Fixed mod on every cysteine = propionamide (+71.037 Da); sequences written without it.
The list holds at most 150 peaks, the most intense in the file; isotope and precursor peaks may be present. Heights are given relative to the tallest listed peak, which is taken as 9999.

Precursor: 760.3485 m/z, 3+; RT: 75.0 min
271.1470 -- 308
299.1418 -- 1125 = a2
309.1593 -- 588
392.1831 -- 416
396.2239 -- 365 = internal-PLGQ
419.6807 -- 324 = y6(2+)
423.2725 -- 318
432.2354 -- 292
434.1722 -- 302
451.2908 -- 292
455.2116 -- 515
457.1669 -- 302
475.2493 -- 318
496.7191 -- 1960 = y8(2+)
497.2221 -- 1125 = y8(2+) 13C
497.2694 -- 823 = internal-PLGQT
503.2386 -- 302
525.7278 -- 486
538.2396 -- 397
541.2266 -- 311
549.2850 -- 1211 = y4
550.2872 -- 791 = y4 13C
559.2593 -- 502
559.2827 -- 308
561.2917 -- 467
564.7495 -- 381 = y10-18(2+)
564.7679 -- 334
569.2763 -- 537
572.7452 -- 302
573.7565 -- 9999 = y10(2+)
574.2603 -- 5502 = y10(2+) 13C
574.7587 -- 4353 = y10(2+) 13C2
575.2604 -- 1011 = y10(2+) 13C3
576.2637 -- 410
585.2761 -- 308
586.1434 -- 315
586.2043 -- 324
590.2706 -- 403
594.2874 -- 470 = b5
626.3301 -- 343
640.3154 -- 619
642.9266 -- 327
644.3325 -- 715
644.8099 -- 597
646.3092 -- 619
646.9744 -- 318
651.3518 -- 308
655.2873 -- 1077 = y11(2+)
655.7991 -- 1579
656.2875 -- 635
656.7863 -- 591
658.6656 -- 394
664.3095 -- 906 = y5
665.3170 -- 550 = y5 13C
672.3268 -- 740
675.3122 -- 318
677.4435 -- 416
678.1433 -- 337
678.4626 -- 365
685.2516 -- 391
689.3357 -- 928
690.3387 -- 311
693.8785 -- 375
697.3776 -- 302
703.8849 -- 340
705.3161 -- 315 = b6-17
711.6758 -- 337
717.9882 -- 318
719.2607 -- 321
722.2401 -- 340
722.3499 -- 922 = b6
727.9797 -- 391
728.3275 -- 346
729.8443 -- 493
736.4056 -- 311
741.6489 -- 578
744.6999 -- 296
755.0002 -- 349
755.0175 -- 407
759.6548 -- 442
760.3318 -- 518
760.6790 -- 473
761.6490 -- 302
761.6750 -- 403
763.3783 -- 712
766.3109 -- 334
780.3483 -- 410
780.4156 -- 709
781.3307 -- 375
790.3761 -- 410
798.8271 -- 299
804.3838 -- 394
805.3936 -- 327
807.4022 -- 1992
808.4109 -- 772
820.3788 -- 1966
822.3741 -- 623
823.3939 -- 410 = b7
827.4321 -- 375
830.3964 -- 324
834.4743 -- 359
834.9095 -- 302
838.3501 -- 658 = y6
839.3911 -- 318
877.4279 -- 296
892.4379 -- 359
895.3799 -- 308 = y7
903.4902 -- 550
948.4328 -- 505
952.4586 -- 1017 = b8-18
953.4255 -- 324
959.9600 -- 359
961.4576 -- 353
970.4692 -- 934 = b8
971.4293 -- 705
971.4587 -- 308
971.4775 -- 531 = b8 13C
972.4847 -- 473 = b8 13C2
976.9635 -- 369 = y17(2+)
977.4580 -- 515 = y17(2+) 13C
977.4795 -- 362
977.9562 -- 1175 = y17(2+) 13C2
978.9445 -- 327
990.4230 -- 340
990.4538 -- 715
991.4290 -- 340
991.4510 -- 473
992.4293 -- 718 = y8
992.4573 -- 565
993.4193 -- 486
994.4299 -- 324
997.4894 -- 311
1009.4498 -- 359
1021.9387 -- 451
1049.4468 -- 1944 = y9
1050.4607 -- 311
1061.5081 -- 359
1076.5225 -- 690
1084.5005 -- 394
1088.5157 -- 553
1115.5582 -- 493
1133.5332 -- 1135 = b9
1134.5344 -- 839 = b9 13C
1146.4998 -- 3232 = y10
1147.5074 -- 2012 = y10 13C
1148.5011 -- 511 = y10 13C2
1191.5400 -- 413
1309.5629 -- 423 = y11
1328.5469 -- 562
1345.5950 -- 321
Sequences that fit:
  YYPLGQTFYPGPGCDSLCR [99%]
Mass error: +2.2 ppm; Bond coverage: 12 of 18; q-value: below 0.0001; Organism: Homo sapiens; Neutral mass: 2278.024 Da; Order not fixed by the main ion series: P3-G5, S16-R19

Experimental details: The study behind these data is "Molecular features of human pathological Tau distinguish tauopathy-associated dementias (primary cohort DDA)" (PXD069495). Taxonomy: Homo sapiens. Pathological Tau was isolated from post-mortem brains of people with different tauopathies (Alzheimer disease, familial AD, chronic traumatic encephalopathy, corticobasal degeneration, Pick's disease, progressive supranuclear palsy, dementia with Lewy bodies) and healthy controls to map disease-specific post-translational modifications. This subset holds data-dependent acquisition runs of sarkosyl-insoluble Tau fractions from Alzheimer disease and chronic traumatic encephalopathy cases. Recorded for this sample: material: cerebral cortex; clinical group: Alzheimer disease; extract: sarkosyl-insoluble fraction. Proteolysis: trypsin. The peptides were measured on timsTOF Pro.